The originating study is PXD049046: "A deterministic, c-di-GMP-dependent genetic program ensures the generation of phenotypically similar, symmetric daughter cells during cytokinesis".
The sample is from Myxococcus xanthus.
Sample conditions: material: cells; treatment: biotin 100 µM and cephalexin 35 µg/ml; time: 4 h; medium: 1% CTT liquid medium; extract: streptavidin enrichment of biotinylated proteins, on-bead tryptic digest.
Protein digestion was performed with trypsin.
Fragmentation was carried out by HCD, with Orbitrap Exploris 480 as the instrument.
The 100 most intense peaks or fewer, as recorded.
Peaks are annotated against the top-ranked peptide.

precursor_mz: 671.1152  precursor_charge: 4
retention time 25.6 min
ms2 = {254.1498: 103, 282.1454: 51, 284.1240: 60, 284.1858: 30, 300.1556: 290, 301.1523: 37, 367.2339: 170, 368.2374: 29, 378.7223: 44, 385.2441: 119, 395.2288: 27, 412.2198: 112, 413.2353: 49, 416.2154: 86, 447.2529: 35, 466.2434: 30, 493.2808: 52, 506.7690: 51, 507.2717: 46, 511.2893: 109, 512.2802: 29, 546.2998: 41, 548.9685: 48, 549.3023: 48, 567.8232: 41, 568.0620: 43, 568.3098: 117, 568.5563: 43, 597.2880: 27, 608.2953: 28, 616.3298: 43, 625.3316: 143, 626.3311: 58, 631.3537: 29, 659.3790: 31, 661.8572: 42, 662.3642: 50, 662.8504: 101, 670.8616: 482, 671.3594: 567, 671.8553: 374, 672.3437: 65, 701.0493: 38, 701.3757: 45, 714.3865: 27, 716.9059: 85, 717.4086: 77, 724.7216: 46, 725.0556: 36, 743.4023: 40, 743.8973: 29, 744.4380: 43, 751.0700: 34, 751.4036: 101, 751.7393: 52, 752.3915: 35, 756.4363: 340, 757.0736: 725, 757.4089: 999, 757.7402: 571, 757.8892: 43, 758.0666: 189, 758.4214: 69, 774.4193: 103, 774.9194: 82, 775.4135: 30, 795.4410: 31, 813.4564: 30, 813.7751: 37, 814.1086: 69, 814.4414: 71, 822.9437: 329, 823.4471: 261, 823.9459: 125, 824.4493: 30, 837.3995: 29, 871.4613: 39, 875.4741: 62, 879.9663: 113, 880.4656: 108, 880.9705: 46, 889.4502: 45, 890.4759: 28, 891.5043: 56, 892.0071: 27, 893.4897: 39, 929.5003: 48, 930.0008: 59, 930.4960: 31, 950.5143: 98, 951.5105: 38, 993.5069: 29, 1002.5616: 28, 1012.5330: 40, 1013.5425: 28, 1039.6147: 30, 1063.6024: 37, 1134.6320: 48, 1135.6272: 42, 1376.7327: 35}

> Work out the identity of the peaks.
546.2998 is y6+; 659.3790 is y7+; 756.4363 is y8+; 378.7223 is y8++; 893.4897 is y9+; 447.2529 is y9++; 950.5143 is y10+; 1063.6024 is y11+; 567.8232 is y12++; 716.9059 is y16++; 822.9437 is y18++; 548.9685 is y18+++; 879.9663 is y19++; 929.5003 is y20++; 701.0493 is y22+++; 724.7216 is y23+++; 757.0736 is y24+++; 813.7751 is y26+++; 300.1556 is b3+; 413.2353 is b4+; 625.3316 is b12++; 871.4613 is y19-NH3++; 282.1454 is b3-H2O+; 395.2288 is b4-H2O+; 385.2441 is a4+; 284.1240 is PAD internal; 301.1523 is GVSG internal; 367.2339 is PLGV internal; 412.2198 is PADK internal; 511.2893 is PADKV internal; 368.2374 is PLGV internal isotope; 549.3023 is y18+++ isotope; 717.4086 is y16++ isotope; 725.0556 is y23+++ isotope; 757.4089 is y24+++ isotope; 757.7402 is y24+++ 2nd isotope; 814.1086 is y26+++ isotope; 814.4414 is y26+++ 2nd isotope; 823.4471 is y18++ isotope; 823.9459 is y18++ 2nd isotope; 824.4493 is y18++ 3rd isotope; 880.4656 is y19++ isotope; 880.9705 is y19++ 2nd isotope; 930.0008 is y20++ isotope; 930.4960 is y20++ 2nd isotope; 951.5105 is y10+ isotope

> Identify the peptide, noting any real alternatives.
1. ELGIPADKVNPN(deam)GGAIALGHPLGVSGAR: 0.98

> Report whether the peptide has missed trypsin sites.
Cleavage was missed after K8, for a total of 1.